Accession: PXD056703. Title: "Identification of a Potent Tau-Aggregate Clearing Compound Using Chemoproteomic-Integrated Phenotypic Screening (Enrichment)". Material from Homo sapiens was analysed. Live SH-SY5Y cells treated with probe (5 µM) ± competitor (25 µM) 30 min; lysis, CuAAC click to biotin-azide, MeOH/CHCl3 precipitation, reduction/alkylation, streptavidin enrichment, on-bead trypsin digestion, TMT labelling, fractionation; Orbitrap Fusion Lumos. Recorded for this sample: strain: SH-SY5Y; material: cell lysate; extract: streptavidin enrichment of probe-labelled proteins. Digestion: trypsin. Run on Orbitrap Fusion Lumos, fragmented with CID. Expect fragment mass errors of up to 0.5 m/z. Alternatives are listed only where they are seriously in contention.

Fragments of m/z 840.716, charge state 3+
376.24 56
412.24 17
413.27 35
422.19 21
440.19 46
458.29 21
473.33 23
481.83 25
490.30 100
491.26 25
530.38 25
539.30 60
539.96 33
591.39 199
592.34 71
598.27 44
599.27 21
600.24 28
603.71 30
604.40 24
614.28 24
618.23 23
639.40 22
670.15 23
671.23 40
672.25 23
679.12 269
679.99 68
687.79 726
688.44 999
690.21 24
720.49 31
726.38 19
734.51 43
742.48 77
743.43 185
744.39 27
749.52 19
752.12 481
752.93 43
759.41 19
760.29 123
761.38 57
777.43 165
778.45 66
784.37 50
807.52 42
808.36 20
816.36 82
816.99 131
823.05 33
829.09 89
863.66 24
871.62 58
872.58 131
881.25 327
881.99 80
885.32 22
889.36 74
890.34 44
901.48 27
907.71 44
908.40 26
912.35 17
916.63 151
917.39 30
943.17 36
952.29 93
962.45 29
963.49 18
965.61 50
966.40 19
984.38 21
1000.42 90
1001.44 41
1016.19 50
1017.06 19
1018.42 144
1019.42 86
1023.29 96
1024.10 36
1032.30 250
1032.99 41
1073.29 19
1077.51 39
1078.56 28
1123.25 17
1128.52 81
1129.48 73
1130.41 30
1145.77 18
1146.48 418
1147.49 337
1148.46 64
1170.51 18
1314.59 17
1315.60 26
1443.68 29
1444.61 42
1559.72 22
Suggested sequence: EQSIC(cam)AAEEQPAEDGQGETNK(tmt) (near certain, 99%)
Modifications: carbamidomethylation on C5 and a TMT 6/10/11-plex tag on K21 | Elemental formula: C98[13C]4H163N28[15N]O43S | Calculated mass: 2519.1285 Da | Share of listed intensity explained: 61% | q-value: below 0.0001 | Protein: Translocation protein SEC63 homolog (SEC63, Q9UGP8) | Location: 486-506 | Organism: Homo sapiens | Stretches of unproven order: E1-I4, G15-Q16
Identified fragments: y11^2 687.79, y12^2 752.12, b10 1146.48, b10+i 1147.49, y14^2 881.25, y11-H2O^2 679.12, y17^2 1032.30, y3 591.39, y5 777.43, y15^2 916.63, b9 1018.42, b16^2 or y14-NH3^2 872.58, b7 760.29, y2 490.30, y17-H2O^2 or y17-NH3^2 1023.29, y16^2 952.29, b9-H2O 1000.42, b9+i 1019.42, y13^2 816.36, b10-H2O 1128.52, b8 889.36, y3+i 592.34, y5+i 778.45, y8^2 539.30, b7+i 761.38, y1 376.24, b4-H2O 440.19, b8+i 890.34, y8 1077.51, y4 720.49, b13 1443.68, y7 962.45, y8+i 1078.56, b5-H2O 600.24, y2+i 491.26, y2-NH3 473.33, b5 618.23, y10^2 639.40, b4 458.29, y7+i 963.49, b12 1314.59